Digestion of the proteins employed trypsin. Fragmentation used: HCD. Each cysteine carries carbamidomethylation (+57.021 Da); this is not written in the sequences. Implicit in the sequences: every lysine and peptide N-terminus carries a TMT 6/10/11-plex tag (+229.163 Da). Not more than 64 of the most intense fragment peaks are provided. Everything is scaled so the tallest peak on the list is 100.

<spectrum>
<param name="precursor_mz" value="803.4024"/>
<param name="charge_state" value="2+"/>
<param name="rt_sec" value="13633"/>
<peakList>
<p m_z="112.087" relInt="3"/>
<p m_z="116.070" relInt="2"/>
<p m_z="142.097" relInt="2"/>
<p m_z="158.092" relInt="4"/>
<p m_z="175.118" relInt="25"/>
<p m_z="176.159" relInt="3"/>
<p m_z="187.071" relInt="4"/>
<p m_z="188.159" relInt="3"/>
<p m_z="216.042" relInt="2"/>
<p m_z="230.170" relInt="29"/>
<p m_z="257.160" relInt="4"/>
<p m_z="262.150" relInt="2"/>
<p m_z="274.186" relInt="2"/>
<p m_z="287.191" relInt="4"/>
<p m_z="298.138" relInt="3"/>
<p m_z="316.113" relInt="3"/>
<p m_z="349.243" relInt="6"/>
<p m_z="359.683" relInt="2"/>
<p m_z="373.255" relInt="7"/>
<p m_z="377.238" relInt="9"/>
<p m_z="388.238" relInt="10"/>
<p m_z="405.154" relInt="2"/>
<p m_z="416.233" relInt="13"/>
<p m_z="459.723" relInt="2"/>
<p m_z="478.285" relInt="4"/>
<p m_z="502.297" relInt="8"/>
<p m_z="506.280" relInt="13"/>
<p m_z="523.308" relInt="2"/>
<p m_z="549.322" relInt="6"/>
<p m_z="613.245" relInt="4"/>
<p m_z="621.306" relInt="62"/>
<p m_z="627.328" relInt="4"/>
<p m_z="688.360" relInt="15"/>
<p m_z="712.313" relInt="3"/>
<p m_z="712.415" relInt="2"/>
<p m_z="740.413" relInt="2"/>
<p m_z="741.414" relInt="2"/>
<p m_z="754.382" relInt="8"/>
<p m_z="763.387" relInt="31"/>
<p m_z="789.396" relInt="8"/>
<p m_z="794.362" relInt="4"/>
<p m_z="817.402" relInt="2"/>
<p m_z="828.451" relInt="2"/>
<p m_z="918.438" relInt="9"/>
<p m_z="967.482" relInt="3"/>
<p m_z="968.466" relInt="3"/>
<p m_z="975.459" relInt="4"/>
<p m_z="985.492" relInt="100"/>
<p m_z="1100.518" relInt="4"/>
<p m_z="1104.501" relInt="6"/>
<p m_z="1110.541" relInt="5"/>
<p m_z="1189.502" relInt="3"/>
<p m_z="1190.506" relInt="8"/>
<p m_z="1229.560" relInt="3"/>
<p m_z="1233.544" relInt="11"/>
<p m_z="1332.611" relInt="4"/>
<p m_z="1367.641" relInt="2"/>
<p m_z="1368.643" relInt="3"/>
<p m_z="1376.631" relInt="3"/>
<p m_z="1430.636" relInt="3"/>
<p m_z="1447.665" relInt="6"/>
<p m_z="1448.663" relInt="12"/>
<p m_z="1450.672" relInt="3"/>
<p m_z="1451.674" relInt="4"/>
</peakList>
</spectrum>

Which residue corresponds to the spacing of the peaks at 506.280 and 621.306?
gap=115.026; residue=aspartate (D); residue mass=115.027

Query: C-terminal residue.
That is arginine (R).

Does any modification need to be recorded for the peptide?
No, none to report.

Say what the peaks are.
175.118 = y1 +R, 274.186 = y2 +V, 373.255 = y3 +V, 502.297 = y4 +E, 688.360 = y6 +GE, 817.402 = y7 +E, 985.492 = y9 +PA, 1100.518 = y10 +D, 1229.560 = y11 +E, 377.238 = b1 +F, 506.280 = b2 +E, 621.306 = b3 +D, 789.396 = b5 +PA, 918.438 = b6 +E, 975.459 = b7 +G, 1104.501 = b8 +E, 1233.544 = b9 +E, 1332.611 = b10 +V, 158.092 = y1-NH3, 257.160 = y2-NH3, 967.482 = y9-H2O, 968.466 = y9-NH3, 349.243 = a1, 478.285 = a2, 187.071 = int. EG, 298.138 = int. PAE, 316.113 = int. EGE, 613.245 = int. PAEGEE, 112.087 = imm. R-NH3, 230.170 = intact tag

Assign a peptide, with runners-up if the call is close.
FEDPAEGEEVVR - 99%

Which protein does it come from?
H(+)-transporting two-sector ATPase (CHLRE_10g461050v5, A8I164), residues 583 to 594.